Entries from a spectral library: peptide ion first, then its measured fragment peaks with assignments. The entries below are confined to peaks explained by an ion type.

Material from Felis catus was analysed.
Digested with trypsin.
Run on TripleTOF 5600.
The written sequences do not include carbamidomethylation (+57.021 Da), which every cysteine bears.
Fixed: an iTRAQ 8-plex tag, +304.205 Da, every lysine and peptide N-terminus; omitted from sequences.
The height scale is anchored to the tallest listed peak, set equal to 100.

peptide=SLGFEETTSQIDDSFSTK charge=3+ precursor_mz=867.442
pk 216.0987 28 <internal-SQ>
pk 305.2109 31 <intact tag>
pk 392.2405 35 <b1>
pk 451.3181 65 <y1>
pk 505.3318 37 <b2>
pk 552.3616 42 <y2>
pk 562.3400 69 <b3>
pk 639.4094 42 <y3>
pk 681.4272 17 <a4>
pk 709.4291 39 <b4>
pk 786.4748 18 <y4>
pk 838.4689 100 <b5>
pk 873.4857 19 <y5>
pk 967.5140 68 <b6>
pk 988.5197 18 <y6>
pk 1050.5325 19 <b7-H2O>
pk 1068.5504 30 <b7>
pk 1103.5566 15 <y7>
pk 1151.5908 18 <b8-H2O>
pk 1169.5867 14 <b8>
pk 1216.6405 15 <y8>
pk 1238.6387 12 <b9-H2O>
pk 1366.6661 13 <b10-H2O>
Est. probability: 0.99

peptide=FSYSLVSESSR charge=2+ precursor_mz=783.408
pk 175.1196 7 <y1>
pk 245.1237 2 <y2-NH3>
pk 305.2086 5 <intact tag>
pk 332.1570 2 <y3-NH3>
pk 349.1814 8 <y3>
pk 424.2833 4 <a1>
pk 452.2791 13 <b1>
pk 539.3113 4 <b2>
pk 565.2513 5 <y5>
pk 664.3176 4 <y6>
pk 702.3695 2 <b3>
pk 771.3931 2 <b4-H2O>
pk 777.4073 2 <y7>
pk 789.4029 5 <b4>
pk 864.4468 5 <y8>
pk 902.4916 2 <b5>
pk 1027.5002 4 <y9>
pk 1114.5321 21 <y10>
pk 1565.8134 100 <prec>
Est. probability: 0.99

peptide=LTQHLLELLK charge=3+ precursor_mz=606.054
pk 110.0725 70 <imm. H>
pk 418.2931 23 <b1>
pk 449.2811 19 <b5 2+>
pk 451.2970 18 <y5-H2O 2+>
pk 451.3190 100 <y1>
pk 501.3351 15 <b2-H2O>
pk 519.3429 17 <b2>
pk 570.3404 20 <b7 2+>
pk 647.4115 13 <b3>
pk 784.4588 29 <b4>
pk 1010.6226 17 <b6>
Est. probability: 0.99